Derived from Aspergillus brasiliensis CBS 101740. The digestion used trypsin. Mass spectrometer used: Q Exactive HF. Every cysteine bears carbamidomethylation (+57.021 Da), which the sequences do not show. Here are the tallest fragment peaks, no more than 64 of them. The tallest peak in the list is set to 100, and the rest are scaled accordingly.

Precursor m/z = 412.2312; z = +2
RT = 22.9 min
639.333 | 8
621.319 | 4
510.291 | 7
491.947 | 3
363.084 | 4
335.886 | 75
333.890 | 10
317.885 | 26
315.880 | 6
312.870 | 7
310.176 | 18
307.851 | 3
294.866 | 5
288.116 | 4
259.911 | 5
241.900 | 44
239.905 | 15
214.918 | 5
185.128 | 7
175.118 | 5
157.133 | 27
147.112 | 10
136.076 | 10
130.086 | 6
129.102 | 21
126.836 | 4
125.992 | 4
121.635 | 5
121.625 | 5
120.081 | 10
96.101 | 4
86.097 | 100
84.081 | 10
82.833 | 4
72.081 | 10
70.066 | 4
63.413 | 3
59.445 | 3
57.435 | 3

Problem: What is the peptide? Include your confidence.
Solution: LAESIYK (confidence 95%)

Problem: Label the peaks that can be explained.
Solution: y1 147.112, y2 310.176, y4 510.291, y5 639.333, b2 185.128, y1-H2O 129.102, y1-NH3 130.086, y5-H2O 621.319, a2 157.133, AES internal 288.116, imm. K-NH3 84.081, imm. L/I 86.097, imm. Y 136.076

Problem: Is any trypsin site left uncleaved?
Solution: No site was missed.

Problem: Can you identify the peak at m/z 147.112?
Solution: mz=147.112; ion=y1; description=the last residue (K), charge 1+